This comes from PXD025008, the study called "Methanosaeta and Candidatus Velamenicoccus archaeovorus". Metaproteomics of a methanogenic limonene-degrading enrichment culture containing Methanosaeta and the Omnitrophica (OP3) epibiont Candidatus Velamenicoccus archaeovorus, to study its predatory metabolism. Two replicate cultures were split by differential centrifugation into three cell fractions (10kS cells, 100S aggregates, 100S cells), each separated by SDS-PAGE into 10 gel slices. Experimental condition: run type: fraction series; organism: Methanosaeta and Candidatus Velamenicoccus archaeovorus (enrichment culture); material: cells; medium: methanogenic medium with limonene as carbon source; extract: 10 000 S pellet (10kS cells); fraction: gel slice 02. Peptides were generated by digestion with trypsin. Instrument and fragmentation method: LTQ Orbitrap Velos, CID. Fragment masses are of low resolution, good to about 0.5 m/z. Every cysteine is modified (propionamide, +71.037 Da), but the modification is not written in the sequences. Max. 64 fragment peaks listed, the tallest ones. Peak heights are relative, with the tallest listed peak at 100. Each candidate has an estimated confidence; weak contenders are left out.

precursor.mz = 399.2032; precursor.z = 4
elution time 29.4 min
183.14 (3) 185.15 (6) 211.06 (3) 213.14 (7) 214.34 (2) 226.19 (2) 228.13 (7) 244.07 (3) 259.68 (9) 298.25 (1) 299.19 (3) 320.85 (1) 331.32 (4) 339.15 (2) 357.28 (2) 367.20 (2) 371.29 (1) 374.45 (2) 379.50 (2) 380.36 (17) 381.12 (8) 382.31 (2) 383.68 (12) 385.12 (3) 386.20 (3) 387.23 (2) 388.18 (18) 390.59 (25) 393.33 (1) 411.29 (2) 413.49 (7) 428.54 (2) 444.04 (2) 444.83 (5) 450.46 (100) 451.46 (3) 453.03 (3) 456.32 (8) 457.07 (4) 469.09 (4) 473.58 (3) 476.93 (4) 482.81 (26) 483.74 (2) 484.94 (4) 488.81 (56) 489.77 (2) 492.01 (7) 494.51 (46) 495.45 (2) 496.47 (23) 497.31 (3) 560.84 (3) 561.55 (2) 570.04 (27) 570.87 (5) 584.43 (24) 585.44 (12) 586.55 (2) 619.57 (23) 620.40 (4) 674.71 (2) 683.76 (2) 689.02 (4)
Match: LNEVFSEKESHFK
Confidence in the match: 99%
Precursor mass error: +0.1 ppm; Cleavages seen: 6 of 12; Observed mass: 1592.784 Da; Stretches of unproven order: S6-E7, K8-K13
Peak assignments:
183.14 (3)[n/a] 185.15 (6)[n/a] 211.06 (3)[n/a] 213.14 (7)[n/a] 214.34 (2)[n/a] 226.19 (2)[n/a] 228.13 (7)[b2] 244.07 (3)[n/a] 259.68 (9)[n/a] 298.25 (1)[n/a] 299.19 (3)[n/a] 320.85 (1)[n/a] 331.32 (4)[n/a] 339.15 (2)[b3-18] 357.28 (2)[b3] 367.20 (2)[n/a] 371.29 (1)[n/a] 374.45 (2)[n/a] 379.50 (2)[n/a] 380.36 (17)[y9(3+)] 381.12 (8)[n/a] 382.31 (2)[n/a] 383.68 (12)[n/a] 385.12 (3)[n/a] 386.20 (3)[n/a] 387.23 (2)[n/a] 388.18 (18)[y6(2+)] 390.59 (25)[n/a] 393.33 (1)[n/a] 411.29 (2)[n/a] 413.49 (7)[n/a] 428.54 (2)[n/a] 444.04 (2)[n/a] 444.83 (5)[n/a] 450.46 (100)[y11-18(3+)] 451.46 (3)[n/a] 453.03 (3)[n/a] 456.32 (8)[b4] 457.07 (4)[n/a] 469.09 (4)[n/a] 473.58 (3)[n/a] 476.93 (4)[n/a] 482.81 (26)[n/a] 483.74 (2)[n/a] 484.94 (4)[n/a] 488.81 (56)[n/a] 489.77 (2)[n/a] 492.01 (7)[n/a] 494.51 (46)[y12(3+)] 495.45 (2)[n/a] 496.47 (23)[y8(2+)] 497.31 (3)[n/a] 560.84 (3)[n/a] 561.55 (2)[n/a] 570.04 (27)[y9(2+)] 570.87 (5)[n/a] 584.43 (24)[n/a] 585.44 (12)[n/a] 586.55 (2)[n/a] 619.57 (23)[y10(2+)] 620.40 (4)[n/a] 674.71 (2)[n/a] 683.76 (2)[n/a] 689.02 (4)[n/a]